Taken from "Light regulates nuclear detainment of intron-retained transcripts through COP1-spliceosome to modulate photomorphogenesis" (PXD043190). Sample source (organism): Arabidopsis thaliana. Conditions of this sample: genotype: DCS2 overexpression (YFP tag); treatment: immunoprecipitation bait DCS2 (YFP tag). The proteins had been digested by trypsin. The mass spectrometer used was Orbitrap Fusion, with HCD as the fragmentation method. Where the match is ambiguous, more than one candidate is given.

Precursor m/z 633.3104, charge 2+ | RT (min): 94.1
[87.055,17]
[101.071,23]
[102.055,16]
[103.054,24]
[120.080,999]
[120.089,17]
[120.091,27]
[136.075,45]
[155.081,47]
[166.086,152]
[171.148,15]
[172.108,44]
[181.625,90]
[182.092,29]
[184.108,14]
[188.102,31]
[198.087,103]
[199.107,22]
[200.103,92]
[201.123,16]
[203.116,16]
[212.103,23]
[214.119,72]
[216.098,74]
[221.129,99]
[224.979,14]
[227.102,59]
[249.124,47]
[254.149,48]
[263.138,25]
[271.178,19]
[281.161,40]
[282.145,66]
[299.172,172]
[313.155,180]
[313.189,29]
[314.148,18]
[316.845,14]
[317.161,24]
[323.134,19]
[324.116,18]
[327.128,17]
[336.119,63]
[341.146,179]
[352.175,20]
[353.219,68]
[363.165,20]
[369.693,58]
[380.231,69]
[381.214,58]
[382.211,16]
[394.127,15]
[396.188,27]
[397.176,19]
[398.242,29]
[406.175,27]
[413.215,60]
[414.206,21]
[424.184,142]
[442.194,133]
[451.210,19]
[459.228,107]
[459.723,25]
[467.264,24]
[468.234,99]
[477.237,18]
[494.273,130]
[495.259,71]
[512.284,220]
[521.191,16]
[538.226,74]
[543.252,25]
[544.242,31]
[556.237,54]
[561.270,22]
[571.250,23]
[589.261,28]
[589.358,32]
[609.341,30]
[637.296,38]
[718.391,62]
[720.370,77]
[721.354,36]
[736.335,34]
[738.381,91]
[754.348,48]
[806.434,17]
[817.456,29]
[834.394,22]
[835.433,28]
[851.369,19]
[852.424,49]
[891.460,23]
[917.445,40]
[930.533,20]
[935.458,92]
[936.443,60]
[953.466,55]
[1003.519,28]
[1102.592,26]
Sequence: QAVVNPENTFF
Estimated probability: 99%
Modifications: none
Theoretical neutral mass: 1264.6088 Da
Explained intensity: 68%
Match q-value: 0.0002
Order not fixed by the main ion series: Q1-A2
Fragment ions: y1 at 166.086; y2 at 313.155; y3 at 414.206; y6 at 754.348; b2 at 200.103; b3 at 299.172; b4 at 398.242; b5 at 512.284; b6 at 609.341; b7 at 738.381; b8 at 852.424; b9 at 953.466; y3-H2O at 396.188; y6-H2O at 736.335; y7-NH3 at 851.369; b2-H2O at 182.092; b3-H2O at 281.161; b3-NH3 at 282.145; b4-H2O at 380.231; b4-NH3 at 381.214; b5-H2O at 494.273; b5-NH3 at 495.259; b7-H2O at 720.370; b7-NH3 at 721.354; b9-H2O at 935.458; b9-NH3 at 936.443; a1 at 101.071; a2 at 172.108; a3 at 271.178; NP-CO internal at 184.108; NT-CO internal at 188.102; NT-H2O internal at 198.087; PE-CO internal at 199.107; NP internal at 212.103; VN internal at 214.119; NT internal at 216.098; TF-CO internal at 221.129; PE internal at 227.102; TF internal at 249.124; VVN internal at 313.189; NPE-H2O internal at 323.134; NPE internal at 341.146; NTF internal at 363.165; PENT internal at 442.194; PENTF internal at 589.261; immonium N at 87.055; immonium E at 102.055; immonium F at 120.080